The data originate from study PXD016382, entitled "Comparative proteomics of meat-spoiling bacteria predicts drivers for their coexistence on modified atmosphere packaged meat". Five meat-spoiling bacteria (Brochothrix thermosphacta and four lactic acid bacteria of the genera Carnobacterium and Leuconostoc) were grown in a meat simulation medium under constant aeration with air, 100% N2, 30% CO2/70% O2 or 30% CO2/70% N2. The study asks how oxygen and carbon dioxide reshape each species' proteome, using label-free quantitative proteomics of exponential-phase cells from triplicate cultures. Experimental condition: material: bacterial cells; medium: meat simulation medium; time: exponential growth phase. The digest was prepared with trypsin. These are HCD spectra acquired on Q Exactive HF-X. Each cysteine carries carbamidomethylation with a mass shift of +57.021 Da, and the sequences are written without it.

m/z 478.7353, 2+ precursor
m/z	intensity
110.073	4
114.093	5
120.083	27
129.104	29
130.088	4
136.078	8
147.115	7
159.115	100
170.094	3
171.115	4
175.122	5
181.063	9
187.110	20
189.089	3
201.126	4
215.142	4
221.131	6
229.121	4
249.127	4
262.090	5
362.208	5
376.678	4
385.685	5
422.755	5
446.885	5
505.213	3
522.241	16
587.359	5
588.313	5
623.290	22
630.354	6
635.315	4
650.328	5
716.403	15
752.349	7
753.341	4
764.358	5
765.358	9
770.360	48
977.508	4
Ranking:
1) SVFTCNTK | 0.99
Mods: only the fixed ones | Molecular formula: C40H65N11O14S | Error: +13.3 ppm | Matched intensity: 73% | Cleavages seen: 5 of 7 | Stretches of unproven order: S1-V2, N6-T7
Peak labels:
120.083  immonium F
129.104  y(1)-H2O
130.088  y(1)-NH3
147.115  y(1)
159.115  a(2)
187.110  b(2)
221.131  int(FT-CO)
249.127  int(FT)
262.090  int(TC)
362.208  y(3)
376.678  y(6)-H2O++
385.685  y(6)++
505.213  y(4)-NH3
522.241  y(4)
623.290  y(5)
752.349  y(6)-H2O
753.341  y(6)-NH3
770.360  y(6)